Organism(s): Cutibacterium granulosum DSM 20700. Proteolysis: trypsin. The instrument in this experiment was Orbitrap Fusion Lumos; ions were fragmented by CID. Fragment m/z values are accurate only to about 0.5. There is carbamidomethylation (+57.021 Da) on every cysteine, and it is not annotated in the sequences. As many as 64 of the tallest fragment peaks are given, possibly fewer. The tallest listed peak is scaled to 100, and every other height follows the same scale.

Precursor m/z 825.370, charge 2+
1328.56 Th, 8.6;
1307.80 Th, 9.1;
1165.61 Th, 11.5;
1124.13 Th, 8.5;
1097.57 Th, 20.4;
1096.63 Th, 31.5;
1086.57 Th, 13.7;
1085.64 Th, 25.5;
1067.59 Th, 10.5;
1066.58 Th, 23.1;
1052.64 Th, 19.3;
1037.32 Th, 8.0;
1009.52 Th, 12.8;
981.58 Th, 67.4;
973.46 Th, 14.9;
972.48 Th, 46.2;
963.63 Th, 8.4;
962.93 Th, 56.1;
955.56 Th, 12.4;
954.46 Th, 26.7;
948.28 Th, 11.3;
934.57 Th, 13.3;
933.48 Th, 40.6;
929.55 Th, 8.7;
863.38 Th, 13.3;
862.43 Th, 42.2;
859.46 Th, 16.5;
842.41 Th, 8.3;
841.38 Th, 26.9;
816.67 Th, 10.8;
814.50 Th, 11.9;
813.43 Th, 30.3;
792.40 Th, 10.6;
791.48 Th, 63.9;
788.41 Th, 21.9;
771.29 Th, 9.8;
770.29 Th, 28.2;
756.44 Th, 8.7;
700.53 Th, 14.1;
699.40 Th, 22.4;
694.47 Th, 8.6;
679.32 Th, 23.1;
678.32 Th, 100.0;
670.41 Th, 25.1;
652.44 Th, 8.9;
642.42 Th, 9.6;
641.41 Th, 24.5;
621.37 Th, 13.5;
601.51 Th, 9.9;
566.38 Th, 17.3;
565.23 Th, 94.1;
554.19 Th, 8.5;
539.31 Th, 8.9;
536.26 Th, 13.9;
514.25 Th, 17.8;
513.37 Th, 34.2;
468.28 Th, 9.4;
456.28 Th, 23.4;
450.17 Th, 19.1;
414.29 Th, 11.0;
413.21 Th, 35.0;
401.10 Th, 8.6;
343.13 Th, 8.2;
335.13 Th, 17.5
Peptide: SYATMYAAILDDCR (99%)
Chemical formula: C70H108N18O24S2
Bonds covered: 9 of 13
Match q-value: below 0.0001
Protein match: Isocitrate dehydrogenase [NADP] (H641_08677, U1EUH2)
Position in protein: 378-391
Taxon: Cutibacterium granulosum
What each peak is:
y2	335.13
y3	450.17
b5-H2O	536.26
b5	554.19
y4	565.23
y4 isotope	566.38
y5	678.32
y5 isotope	679.32
b6-H2O	699.40
b7-H2O	770.29
b7-H2O isotope	771.29
b7	788.41
y6	791.48
y6 isotope	792.40
parent-H2O^2	816.67
b8-H2O	841.38
b8-H2O isotope	842.41
b8	859.46
y7	862.43
y7 isotope	863.38
y8	933.48
y8 isotope	934.57
b9-H2O	954.46
b9-H2O isotope	955.56
b9	972.48
b9 isotope	973.46
b10	1085.64
b10 isotope	1086.57
y9	1096.63
y9 isotope	1097.57
y11	1328.56